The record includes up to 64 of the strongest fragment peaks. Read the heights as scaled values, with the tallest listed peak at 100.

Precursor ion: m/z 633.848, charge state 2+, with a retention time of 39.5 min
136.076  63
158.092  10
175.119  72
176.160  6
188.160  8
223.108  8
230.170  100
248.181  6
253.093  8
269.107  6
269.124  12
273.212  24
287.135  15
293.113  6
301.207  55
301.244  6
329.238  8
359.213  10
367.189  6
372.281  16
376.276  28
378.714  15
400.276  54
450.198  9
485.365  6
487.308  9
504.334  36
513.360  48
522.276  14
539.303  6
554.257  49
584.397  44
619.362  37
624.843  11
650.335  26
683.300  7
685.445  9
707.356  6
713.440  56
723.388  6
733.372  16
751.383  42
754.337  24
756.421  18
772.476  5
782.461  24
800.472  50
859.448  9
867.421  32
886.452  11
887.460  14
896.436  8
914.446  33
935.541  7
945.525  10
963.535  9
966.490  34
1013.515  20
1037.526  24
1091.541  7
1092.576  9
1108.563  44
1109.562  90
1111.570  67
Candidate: [TMT6plex]-AVIAESYER
Reliability: 99%
Formula: C53[13C]4H92N13[15N]O18
Bonds covered: 8 of 8
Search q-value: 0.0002
Neutral mass: 1265.681 Da
Order not shown by the fragments: none
Fragment ions: {"136.076": "immonium Y", "158.092": "y1-17", "175.119": "y1", "230.170": "tag ion", "273.212": "a1", "287.135": "y2-17", "293.113": "int(YE)", "301.207": "b1", "372.281": "a2", "400.276": "b2", "450.198": "y3-17", "485.365": "a3", "513.360": "b3", "554.257": "y4", "584.397": "b4", "624.843": "parent-18^2", "683.300": "y5", "685.445": "a5", "713.440": "b5", "754.337": "y6", "772.476": "a6", "782.461": "b6-18", "800.472": "b6", "867.421": "y7", "935.541": "a7", "945.525": "b7-18", "963.535": "b7", "966.490": "y8", "1092.576": "b8"}

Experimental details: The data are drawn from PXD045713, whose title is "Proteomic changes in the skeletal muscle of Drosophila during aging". The sample was obtained from Drosophila melanogaster. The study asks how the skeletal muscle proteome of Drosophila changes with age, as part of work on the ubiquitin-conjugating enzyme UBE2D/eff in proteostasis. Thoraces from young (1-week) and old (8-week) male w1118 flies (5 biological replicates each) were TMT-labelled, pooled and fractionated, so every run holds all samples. Sample conditions: run type: fraction series; strain: w1118; material: thorax (skeletal muscle), male; mixed conditions: age 1 week and 8 weeks; fraction: 12. Enzymatic digestion was performed using trypsin. Instrument: Orbitrap Fusion (fragmentation by HCD).